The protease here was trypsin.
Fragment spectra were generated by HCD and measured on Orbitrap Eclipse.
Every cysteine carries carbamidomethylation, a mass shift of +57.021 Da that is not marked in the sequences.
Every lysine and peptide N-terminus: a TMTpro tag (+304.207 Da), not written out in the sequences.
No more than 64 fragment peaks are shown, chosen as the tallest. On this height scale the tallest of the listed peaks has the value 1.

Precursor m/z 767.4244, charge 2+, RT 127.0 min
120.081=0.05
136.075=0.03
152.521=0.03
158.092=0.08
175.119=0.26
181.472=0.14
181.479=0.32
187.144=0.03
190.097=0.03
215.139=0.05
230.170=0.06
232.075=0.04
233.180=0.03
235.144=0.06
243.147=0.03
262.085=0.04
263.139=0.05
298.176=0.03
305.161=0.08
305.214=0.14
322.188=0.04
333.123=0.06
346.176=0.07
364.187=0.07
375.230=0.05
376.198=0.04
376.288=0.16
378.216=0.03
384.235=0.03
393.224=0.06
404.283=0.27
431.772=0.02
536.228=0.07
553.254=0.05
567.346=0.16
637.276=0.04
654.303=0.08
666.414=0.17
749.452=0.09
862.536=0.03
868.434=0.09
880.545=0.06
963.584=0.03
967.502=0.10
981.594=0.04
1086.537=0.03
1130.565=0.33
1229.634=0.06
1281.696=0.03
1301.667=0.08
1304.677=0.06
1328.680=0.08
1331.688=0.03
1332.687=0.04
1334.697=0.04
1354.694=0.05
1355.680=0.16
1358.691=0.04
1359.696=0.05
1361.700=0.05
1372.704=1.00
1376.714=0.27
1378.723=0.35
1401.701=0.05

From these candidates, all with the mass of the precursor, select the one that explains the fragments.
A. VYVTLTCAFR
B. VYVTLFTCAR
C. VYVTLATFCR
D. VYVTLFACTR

Option A.

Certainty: 0.99
Fragment annotation:
mz,ion
120.081,imm. F
136.075,imm. Y
158.092,y1-NH3
175.119,y1
305.161,y2-NH3
305.214,tag ion
322.188,y2
333.123,internal TCA
346.176,internal YVT-H2O
364.187,internal YVT
376.198,y3-NH3
376.288,a1
393.224,y3
404.283,b1
536.228,y4-NH3
553.254,y4
567.346,b2
637.276,y5-NH3
654.303,y5
666.414,b3
749.452,b4-H2O
862.536,b5-H2O
868.434,y7
880.545,b5
963.584,b6-H2O
967.502,y8
981.594,b6
1130.565,y9